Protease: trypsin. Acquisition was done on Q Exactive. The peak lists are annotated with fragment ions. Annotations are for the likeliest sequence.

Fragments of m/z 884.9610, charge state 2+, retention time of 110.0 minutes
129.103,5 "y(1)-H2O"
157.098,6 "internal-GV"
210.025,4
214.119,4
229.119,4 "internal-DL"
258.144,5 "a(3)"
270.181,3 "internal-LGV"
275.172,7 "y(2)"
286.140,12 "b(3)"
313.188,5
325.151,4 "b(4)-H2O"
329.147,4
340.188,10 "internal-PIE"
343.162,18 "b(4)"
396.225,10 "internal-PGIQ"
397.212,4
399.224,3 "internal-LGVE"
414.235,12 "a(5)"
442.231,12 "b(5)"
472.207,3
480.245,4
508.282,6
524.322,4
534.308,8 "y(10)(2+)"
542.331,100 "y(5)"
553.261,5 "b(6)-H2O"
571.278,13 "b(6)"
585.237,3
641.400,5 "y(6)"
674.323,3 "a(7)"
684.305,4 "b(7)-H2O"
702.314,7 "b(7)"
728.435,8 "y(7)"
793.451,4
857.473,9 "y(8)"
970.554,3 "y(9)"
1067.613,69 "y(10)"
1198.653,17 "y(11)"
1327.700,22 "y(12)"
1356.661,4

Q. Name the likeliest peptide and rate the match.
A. GDLGVEMPIESVPGIQK
Match confidence: 99%

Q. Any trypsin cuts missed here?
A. No, none.

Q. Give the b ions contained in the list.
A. b3, b4, b5, b6 and b7.

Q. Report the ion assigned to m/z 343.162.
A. At m/z 343.162: b(4), corresponding to the first 4 residues (GDLG), charge 1+.